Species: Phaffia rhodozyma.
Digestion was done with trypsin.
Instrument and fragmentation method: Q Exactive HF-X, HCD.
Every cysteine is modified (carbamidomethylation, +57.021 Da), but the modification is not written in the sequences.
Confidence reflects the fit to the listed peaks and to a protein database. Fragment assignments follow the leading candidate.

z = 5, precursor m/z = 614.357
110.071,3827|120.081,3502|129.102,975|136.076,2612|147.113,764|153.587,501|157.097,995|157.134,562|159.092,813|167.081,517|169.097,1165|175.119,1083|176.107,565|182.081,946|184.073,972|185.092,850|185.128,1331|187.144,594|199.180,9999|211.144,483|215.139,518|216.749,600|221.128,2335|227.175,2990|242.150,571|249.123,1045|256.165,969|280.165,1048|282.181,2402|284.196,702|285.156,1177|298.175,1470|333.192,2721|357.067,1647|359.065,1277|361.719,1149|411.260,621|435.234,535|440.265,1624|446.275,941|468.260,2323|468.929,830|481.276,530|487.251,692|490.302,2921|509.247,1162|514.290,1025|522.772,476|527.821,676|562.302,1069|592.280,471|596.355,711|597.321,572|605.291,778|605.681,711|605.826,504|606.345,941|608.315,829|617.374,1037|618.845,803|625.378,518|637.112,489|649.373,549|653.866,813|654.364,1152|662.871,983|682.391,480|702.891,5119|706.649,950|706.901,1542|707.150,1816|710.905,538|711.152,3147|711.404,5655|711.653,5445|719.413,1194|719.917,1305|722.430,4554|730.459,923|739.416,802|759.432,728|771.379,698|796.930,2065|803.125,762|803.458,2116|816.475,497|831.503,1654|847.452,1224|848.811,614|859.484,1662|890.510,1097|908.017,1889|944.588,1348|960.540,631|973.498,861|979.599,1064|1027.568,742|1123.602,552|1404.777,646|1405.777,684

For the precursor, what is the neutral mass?
M = (m/z − 1.00728) × 5 = 3066.749 Da.

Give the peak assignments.
y1 = 175.119; y5 = 625.378; y6 = 722.430; y6^2 = 361.719; y7 = 859.484; y8 = 960.540; y9 = 1123.602; y9^2 = 562.302; y10^2 = 618.845; y11^2 = 654.364; y12 = 1404.777; y12^2 = 702.891; y12^3 = 468.929; y13^2 = 759.432; y16^2 = 908.017; y16^3 = 605.681; y21^3 = 803.125; y22^3 = 848.811; b2 = 227.175; b4 = 411.260; b13^2 = 719.413; b13-NH3^2 = 710.905; a2 = 199.180; IPS-H2O internal = 280.165; LPA internal = 282.181; IPS internal = 298.175; PSLH internal = 435.234; imm H = 110.071; imm Y = 136.076; b13^2 isotope = 719.917; y21^3 isotope = 803.458; y12 isotope = 1405.777

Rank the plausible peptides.
LIPSLHTLIQHPSLLPAIYTHPHVITR
Conf.: 99%

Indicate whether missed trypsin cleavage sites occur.
Missed sites: 0.

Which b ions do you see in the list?
b2, b4 and b13.

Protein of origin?
Filamentous baseplate protein Ligatin, contains PUA domain (A0A0F7SGV7), residues 351 to 377.